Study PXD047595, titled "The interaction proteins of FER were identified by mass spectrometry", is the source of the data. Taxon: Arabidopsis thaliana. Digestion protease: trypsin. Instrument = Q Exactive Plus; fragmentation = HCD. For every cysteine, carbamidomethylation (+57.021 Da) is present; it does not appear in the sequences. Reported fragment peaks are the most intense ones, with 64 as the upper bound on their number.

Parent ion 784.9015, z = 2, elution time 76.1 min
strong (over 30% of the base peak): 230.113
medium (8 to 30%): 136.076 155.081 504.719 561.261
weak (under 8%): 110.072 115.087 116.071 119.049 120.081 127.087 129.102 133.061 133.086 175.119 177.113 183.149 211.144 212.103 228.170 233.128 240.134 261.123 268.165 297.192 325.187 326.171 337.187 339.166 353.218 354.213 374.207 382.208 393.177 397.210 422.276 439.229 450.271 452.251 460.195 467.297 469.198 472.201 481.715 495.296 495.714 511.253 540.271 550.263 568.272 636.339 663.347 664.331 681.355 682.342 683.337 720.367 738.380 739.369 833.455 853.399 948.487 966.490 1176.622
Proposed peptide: IGGGPLGEGLDPLYPGG
How sure: high
Alternative assignments: -
Chemical formula: C71H109N17O23; Error: +0.1 ppm; Cleavages seen: 8 of 16; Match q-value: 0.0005; Measured neutral mass: 1567.788 Da
Fragment matches:
| m/z | ion |
|---|---|
| 127.087 | GP-CO internal |
| 133.061 | y_2 |
| 136.076 | Imm-Y |
| 155.081 | GP internal |
| 183.149 | PL-CO internal |
| 211.144 | PL internal |
| 212.103 | y_3-H2O |
| 230.113 | y_3 |
| 233.128 | YP-CO internal |
| 261.123 | YP internal |
| 268.165 | GPL internal |
| 325.187 | GGPL internal |
| 326.171 | LDP internal |
| 354.213 | a_5 |
| 374.207 | PLY internal |
| 382.208 | b_5 |
| 393.177 | y_4 |
| 397.210 | PLGE internal |
| 467.297 | a_6 |
| 495.296 | b_6 |
| 663.347 | b_8-H2O |
| 681.355 | b_8 |
| 720.367 | b_9-H2O |
| 738.380 | b_9 |
| 833.455 | b_10-H2O |
| 948.487 | b_11-H2O |
| 966.490 | b_11 |
| 1176.622 | b_13 |